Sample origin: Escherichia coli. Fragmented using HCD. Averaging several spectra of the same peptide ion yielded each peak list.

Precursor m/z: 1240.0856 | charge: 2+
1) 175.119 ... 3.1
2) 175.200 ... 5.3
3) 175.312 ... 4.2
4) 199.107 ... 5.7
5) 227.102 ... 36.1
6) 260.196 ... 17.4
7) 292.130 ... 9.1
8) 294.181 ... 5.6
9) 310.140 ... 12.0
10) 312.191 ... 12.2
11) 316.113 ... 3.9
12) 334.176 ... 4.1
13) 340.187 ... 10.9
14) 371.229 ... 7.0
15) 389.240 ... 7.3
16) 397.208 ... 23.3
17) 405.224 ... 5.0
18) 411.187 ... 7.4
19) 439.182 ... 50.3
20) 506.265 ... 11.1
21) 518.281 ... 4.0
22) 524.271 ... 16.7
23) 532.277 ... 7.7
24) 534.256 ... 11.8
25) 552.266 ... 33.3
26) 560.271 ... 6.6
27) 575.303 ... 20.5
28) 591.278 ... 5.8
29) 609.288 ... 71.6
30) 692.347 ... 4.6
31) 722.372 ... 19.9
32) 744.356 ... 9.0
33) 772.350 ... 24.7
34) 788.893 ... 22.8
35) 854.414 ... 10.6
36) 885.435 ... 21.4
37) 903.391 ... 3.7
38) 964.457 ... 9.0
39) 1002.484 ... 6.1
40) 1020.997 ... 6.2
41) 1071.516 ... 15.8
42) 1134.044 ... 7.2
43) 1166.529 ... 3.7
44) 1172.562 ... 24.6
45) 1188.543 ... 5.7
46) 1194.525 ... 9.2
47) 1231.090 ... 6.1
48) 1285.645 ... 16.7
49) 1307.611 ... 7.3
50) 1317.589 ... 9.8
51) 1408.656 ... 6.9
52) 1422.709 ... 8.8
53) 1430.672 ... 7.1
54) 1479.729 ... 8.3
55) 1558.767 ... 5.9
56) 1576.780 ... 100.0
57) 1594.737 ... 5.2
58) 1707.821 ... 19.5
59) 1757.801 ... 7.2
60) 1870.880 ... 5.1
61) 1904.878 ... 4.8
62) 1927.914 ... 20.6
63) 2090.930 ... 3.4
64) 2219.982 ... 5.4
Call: Q(pyro)TPEIGYMPGHLTWYFGEELK
How sure: 0.99
Chemical formula: C117H163N25O33S
Monoisotopic mass: 2478.1566 Da
Bonds covered: 18 of 20
Protein: Protein/nucleic acid deglycase 1 (hchA, P31658)
Position in protein: 216-236
Species: Escherichia coli
Order not fixed by the main ion series: Q1-T2, L20-K21
Annotation: [(199.11, "TP internal"), (227.10, "PE internal"), (260.20, "y2"), (292.13, "b3-H2O"), (310.14, "b3"), (316.11, "GEE internal"), (334.18, "IGY internal"), (340.19, "PEI internal"), (371.23, "y3-H2O"), (389.24, "y3"), (397.21, "PEIG internal"), (405.22, "PGHL internal"), (411.19, "a4"), (439.18, "b4"), (506.27, "PGHLT internal"), (518.28, "y4"), (524.27, "a5"), (534.26, "b5-H2O"), (552.27, "b5"), (560.27, "PEIGY internal"), (575.30, "y5"), (591.28, "b6-H2O"), (609.29, "b6"), (692.35, "PGHLTW internal"), (722.37, "y6"), (744.36, "a7"), (772.35, "b7"), (788.89, "y13++"), (854.41, "y14++"), (885.44, "y7"), (903.39, "b8"), (964.46, "y16++"), (1021.00, "y17++"), (1071.52, "y8"), (1134.04, "y19++"), (1166.53, "a11"), (1172.56, "y9"), (1194.53, "b11"), (1231.09, "parent-H2O++"), (1285.65, "y10"), (1307.61, "b12"), (1408.66, "b13"), (1422.71, "y11"), (1479.73, "y12"), (1558.77, "y13-H2O"), (1576.78, "y13"), (1594.74, "b14"), (1707.82, "y14"), (1757.80, "b15"), (1870.88, "y15"), (1904.88, "b16"), (1927.91, "y16"), (2090.93, "b18"), (2219.98, "b19")]